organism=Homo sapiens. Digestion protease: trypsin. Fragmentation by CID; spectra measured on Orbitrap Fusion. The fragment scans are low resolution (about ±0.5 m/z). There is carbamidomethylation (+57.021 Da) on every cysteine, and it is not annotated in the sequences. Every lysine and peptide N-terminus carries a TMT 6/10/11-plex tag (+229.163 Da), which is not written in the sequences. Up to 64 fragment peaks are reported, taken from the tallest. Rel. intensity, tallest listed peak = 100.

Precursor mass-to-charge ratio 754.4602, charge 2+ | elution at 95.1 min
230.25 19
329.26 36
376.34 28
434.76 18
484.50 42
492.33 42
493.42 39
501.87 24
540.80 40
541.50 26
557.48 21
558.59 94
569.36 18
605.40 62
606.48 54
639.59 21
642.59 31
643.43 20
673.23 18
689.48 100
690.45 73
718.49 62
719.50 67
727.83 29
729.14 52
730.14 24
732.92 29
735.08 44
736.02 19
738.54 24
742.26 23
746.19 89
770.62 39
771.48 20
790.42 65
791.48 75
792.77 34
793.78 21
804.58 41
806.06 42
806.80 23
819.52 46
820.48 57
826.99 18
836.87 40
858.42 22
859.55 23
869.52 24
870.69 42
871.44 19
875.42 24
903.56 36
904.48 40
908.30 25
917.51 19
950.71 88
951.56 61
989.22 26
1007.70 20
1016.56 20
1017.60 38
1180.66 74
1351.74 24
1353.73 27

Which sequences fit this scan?
VYLITPSEK
Assignment confidence: 0.99
Other possibilities: nothing close

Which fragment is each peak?
329.26 b1, 376.34 y1, 492.33 b2, 605.40 b3, 689.48 y4, 718.49 b4, 790.42 y5, 819.52 b5, 903.56 y6, 1016.56 y7

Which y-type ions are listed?
y1, y4, y5, y6 and y7.

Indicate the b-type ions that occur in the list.
b1, b2, b3, b4 and b5.

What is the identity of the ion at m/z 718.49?
The peak at m/z 718.49 is b4: the first 4 residues (VYLI), charge 1+.